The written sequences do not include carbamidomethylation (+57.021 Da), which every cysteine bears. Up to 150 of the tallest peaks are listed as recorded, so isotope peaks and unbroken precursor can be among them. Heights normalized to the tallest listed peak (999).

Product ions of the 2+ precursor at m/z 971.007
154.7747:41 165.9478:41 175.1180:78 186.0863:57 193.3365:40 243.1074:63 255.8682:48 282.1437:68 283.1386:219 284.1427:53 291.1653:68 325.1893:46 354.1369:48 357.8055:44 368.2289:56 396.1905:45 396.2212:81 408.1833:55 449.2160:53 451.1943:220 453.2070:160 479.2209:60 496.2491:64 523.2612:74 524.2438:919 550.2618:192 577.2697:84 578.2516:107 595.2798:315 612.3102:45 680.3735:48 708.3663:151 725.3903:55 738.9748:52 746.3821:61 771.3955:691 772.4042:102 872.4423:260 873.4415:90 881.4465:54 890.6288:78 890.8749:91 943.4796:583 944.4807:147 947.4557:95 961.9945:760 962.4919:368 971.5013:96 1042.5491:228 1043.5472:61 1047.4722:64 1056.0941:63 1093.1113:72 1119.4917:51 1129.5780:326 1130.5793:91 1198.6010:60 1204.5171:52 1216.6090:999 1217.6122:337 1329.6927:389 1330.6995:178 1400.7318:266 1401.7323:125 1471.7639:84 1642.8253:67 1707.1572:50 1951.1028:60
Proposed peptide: QGLGNAAISSVATPEQLER (prob. 99%)
Monoisotopic mass: 1939.9963 Da
Intensity explained: 76%
Backbone bonds with an ion: 12 of 18
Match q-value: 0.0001
Matched peaks: 175.1180 is y1, 186.0863 is b2, 243.1074 is internal-GNA, 282.1437 is b3-NH3, 453.2070 is b5-NH3, 523.2612 is b6-H2O, 524.2438 is b6-NH3, 595.2798 is b7-NH3, 612.3102 is b7, 708.3663 is b8-NH3, 725.3903 is b8, 771.3955 is y6, 772.4042 is y6 isotope, 872.4423 is y7, 873.4415 is y7 isotope, 881.4465 is b10-H2O, 943.4796 is y8, 944.4807 is y8 isotope, 961.9945 is p-H2O²⁺, 962.4919 is p-H2O²⁺ isotope, 1042.5491 is y9, 1043.5472 is y9 isotope, 1129.5780 is y10, 1130.5793 is y10 isotope, 1198.6010 is y11-H2O, 1216.6090 is y11, 1217.6122 is y11 isotope, 1329.6927 is y12, 1330.6995 is y12 isotope, 1400.7318 is y13, 1401.7323 is y13 isotope, 1471.7639 is y14, 1642.8253 is y16

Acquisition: The sample comes from Mycolicibacterium smegmatis. Anti-FLAG M2 resin immunoprecipitation from lysates, elution with 3x FLAG peptide, tryptic digestion; nanoLC on Acclaim PepMap100 50 cm column coupled to Orbitrap Fusion Lumos, label-free. Proteolytic enzyme: trypsin. Mass spectrometer Orbitrap Fusion Lumos, fragmentation HCD.